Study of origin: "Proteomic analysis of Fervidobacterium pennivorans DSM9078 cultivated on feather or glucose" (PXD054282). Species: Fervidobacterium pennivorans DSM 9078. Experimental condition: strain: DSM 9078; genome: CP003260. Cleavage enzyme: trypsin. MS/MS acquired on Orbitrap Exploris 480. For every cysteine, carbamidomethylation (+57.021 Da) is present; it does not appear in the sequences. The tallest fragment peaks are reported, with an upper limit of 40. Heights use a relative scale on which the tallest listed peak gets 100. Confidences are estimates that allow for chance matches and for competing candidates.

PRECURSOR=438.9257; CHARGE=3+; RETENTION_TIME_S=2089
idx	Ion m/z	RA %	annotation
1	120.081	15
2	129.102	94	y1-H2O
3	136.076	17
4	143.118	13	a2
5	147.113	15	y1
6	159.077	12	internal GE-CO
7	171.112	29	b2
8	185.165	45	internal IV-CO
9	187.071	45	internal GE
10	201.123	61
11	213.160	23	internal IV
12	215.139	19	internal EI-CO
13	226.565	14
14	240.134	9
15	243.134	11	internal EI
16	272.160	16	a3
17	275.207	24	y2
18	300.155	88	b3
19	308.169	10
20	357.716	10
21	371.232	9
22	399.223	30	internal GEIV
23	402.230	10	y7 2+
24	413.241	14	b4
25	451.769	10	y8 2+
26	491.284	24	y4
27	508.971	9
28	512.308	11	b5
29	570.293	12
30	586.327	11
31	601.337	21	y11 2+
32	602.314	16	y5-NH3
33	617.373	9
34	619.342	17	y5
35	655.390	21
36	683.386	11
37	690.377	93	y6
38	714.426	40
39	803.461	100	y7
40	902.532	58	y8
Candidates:
1. IGEIVIAQSEKK, probability 99%
Modifications: none; Chemical formula: C58H103N15O19; Calculated monoisotopic mass: 1313.7555 Da; Mass error: -0.1 ppm; Bond coverage: 10 of 11; Protein: Formate--tetrahydrofolate ligase (fhs, H9UD42); Location: 221-232; Residues the ladder does not order: S9-E10